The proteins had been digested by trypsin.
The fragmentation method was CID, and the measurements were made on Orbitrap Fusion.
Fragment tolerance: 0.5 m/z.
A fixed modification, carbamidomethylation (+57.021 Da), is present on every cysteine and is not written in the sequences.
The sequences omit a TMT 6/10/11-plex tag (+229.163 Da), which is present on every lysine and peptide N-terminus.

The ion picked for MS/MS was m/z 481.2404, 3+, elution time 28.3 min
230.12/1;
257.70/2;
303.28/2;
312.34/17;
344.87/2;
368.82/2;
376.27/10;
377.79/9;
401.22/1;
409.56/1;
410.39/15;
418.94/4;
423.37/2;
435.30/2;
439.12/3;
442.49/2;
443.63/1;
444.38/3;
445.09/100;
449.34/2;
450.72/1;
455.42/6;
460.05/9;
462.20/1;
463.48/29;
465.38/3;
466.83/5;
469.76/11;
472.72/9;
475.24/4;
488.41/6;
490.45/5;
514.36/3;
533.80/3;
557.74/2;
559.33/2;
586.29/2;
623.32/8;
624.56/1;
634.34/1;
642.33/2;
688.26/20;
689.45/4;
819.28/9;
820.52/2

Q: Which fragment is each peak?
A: 376.27 [y1 +K] | 463.48 [y2 +S] | 623.32 [y3 +C] | 312.34 [y3++] | 377.79 [y4++ +M] | 559.33 [b3 +EAE] | 688.26 [b4 +E] | 819.28 [b5 +M] | 410.39 [b5++] | 490.45 [b6++ +C] | 445.09 [y2-H2O] | 689.45 [b4 13C]

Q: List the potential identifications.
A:
1. EAEEMCSK, 99%

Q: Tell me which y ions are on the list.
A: y1, y2, y3 and y4.

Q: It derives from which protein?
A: N-alpha-acetyltransferase 15, NatA auxiliary subunit (NAA15, Q9BXJ9), residues 460 to 467; number of other genes with the same peptide: 1.

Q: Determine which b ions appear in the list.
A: b3, b4, b5 and b6.